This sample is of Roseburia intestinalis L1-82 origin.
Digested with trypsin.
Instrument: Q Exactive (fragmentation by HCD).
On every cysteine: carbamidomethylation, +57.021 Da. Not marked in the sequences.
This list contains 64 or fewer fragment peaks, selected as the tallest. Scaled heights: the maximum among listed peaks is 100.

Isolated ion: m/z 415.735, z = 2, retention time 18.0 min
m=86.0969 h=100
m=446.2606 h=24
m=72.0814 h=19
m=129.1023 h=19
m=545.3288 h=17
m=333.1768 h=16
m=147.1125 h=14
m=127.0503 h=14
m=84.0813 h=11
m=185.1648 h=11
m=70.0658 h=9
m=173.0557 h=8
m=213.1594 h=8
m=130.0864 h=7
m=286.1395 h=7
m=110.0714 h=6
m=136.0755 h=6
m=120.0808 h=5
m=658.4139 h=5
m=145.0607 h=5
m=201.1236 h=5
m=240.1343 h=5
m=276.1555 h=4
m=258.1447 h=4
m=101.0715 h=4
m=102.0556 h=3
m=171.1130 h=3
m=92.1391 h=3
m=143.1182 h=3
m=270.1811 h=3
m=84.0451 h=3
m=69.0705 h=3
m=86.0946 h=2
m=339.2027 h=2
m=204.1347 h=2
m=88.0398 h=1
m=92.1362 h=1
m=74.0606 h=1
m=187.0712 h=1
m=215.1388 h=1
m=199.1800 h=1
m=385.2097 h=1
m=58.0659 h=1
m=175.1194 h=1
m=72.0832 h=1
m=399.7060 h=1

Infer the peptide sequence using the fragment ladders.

The 2+ precursor ion, m/z 415.735, has neutral mass 829.455 Da.

y ions: C-terminus first, starting mass water plus a proton (19.018):
y1 147.1125: +128.0947 = K
y2 276.1555: +129.0430 = E
y3 333.1768: +57.0213 = G
y4 446.2606: +113.0838 = L/I
y5 545.3288: +99.0682 = V
y6 658.4139: +113.0851 = L/I
What remains between the final y ion and the whole peptide (MH+)? 172.05 = tentatively D + G, order unknown

b ions, from the N-terminus, starting at a proton (1.007):
b2 173.0557: +172.0484 = tentatively D + G, order unknown
b3 286.1395: +113.0838 = L/I
b4 385.2097: +99.0702 = V

So far the sequence reads <gap 172.0484>LVLGEK, with masses in place of the unread parts. Any L could be I.

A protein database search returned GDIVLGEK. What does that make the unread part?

172.0484 = GD (calculated 172.048)
Its calculated mass is 829.455 Da, and the precursor gives 829.455.

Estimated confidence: almost certain, 99%
Peak labels:
  72.0814 Imm-V
  84.0451 Imm-E-H2O
  84.0813 Imm-K-NH3
  86.0969 Imm-L/I
  88.0398 Imm-D
  102.0556 Imm-E
  129.1023 y1-H2O
  130.0864 y1-NH3
  143.1182 internal LG-CO
  145.0607 a2
  147.1125 y1
  171.1130 internal LG
  173.0557 b2
  185.1648 internal IV-CO
  187.0712 internal GE
  213.1594 internal IV
  258.1447 a3
  270.1811 internal VLG
  276.1555 y2
  286.1395 b3
  333.1768 y3
  385.2097 b4
  446.2606 y4
  545.3288 y5
  658.4139 y6